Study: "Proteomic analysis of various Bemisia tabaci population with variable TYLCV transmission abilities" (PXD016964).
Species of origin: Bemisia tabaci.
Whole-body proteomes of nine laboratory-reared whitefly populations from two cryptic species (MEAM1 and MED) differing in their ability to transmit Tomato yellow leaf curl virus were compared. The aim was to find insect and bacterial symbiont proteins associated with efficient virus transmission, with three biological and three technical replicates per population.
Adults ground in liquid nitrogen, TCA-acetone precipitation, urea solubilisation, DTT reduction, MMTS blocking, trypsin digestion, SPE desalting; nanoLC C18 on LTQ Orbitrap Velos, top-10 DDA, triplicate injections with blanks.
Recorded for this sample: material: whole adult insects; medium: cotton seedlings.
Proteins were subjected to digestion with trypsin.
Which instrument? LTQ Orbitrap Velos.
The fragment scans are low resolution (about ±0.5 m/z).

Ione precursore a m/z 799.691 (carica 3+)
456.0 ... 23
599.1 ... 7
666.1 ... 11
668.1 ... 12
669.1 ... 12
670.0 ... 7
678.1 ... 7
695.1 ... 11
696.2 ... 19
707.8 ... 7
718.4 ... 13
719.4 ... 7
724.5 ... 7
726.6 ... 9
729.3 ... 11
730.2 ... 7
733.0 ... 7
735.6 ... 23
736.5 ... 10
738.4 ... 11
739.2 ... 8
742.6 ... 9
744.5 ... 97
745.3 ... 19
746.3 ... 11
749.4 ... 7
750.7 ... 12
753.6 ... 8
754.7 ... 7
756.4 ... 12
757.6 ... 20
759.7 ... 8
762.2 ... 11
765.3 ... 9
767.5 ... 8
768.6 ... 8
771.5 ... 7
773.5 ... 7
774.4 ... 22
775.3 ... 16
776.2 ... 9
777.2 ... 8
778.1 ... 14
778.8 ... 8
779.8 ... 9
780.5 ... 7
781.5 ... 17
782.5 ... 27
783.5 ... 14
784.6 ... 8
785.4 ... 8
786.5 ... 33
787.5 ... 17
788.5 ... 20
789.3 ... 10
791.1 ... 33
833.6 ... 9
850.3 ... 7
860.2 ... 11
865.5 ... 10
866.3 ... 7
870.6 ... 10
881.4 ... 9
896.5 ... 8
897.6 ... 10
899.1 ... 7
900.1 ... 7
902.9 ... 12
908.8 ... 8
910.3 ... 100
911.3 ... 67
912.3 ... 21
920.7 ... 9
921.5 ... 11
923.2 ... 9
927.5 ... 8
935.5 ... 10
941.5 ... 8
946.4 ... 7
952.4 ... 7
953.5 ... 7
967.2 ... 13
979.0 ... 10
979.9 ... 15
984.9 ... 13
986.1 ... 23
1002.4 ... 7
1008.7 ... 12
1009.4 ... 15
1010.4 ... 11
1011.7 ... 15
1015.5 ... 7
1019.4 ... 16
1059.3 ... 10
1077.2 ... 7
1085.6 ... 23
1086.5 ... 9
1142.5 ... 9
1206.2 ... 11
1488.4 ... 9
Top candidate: SSSVSETNPGLTNNVPFSPDAC[Methylthio]K [fairly high, 90%]
Modifications: methylthio (MMTS) blocking on C22 | Chemical formula: C99H157N27O38S2 | Calculated mass: 2396.0624 Da | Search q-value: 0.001 | Protein: PPM-type phosphatase domain-containing protein (BEMITA_LOCUS9296, A0A9P0CCE9) | Position in protein: 572-594 | Observed mass: 2396.051 Da | Residues the ladder does not order: S1-T7, N8-G10, L11-N14, P16-F17, S18-K23
Fragment annotation:
y6 666.1
b7 678.1
b14^2 695.1
y13^2 726.6
b15^2 744.5
b8-H2O 774.4
y8 910.3
y8+i 911.3
b10 946.4
y9 1009.4
y9+i 1010.4